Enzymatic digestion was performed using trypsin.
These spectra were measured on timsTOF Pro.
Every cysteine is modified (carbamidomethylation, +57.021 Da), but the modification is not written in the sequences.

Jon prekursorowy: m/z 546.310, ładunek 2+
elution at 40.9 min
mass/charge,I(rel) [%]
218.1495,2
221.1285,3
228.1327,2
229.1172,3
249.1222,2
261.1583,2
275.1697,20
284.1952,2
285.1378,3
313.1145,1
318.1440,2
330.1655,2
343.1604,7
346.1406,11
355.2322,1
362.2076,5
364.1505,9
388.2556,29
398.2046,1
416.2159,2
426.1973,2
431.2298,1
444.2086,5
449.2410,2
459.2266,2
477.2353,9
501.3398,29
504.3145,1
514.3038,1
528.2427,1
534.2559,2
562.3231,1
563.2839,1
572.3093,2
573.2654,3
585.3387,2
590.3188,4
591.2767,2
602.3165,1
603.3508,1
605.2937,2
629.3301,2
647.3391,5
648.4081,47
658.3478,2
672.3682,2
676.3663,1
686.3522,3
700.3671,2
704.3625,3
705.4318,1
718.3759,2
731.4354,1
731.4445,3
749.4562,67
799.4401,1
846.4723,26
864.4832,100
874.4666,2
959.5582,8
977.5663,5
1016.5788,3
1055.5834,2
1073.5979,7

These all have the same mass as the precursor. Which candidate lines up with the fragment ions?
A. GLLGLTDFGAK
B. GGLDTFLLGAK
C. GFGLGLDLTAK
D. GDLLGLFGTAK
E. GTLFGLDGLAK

B.

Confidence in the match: confident, 99%
Explained peaks:
y2	218.1495
TF-CO internal	221.1285
b3	228.1327
LD internal	229.1172
TF internal	249.1222
FL internal	261.1583
y3	275.1697
LLG internal	284.1952
LDT internal	330.1655
b4	343.1604
DTF-H2O internal	346.1406
LLGA internal	355.2322
TFL internal	362.2076
DTF internal	364.1505
y4	388.2556
a5	416.2159
b5-H2O	426.1973
b5	444.2086
LDTF internal	477.2353
y5	501.3398
a6	563.2839
b6-H2O	573.2654
b6	591.2767
y6	648.4081
a7	676.3663
b7-H2O	686.3522
b7	704.3625
y7-H2O	731.4445
y7	749.4562
b8-H2O	799.4401
y8-H2O	846.4723
y8	864.4832
b9	874.4666
y9-H2O	959.5582
y9	977.5663
y10-H2O	1016.5788